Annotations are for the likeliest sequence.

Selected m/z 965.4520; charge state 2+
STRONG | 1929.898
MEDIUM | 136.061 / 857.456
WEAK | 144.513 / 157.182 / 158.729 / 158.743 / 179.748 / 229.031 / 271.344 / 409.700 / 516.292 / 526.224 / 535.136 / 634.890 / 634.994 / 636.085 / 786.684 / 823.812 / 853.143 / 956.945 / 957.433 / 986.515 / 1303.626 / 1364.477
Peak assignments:
ion	m/z
y4	516.292
y7	857.456
y8	986.515
y11	1303.626
b5	526.224
parent-17^2+	956.945
parent	1929.898
Leading candidate: (-17.03)-QKNGDTSTEEPMLNVQR [90%]
Modifications: cyclisation to pyroglutamate on the N-terminus
Chemical formula: C78H128N24O31S
Precursor error: -0.2 ppm
Share of listed intensity explained: 75%
Backbone bonds with an ion: 5 of 16
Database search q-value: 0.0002
Protein match: Small ribosomal subunit protein mS34 (MRPS34, P82930)
Protein positions: 179-195

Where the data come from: This sample is of Homo sapiens origin. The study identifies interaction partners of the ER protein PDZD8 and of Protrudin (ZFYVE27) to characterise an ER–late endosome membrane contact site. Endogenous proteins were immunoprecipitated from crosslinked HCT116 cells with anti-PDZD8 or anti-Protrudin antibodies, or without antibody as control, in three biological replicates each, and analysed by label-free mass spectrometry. Experimental condition: strain: HCT116; material: cells; treatment: DSP crosslinking; extract: immunoprecipitation, on-bead tryptic digest. The digesting enzyme was trypsin. Recorded on Q Exactive Plus. Fragments with a clear isotope pattern were recalculated as singly charged ions.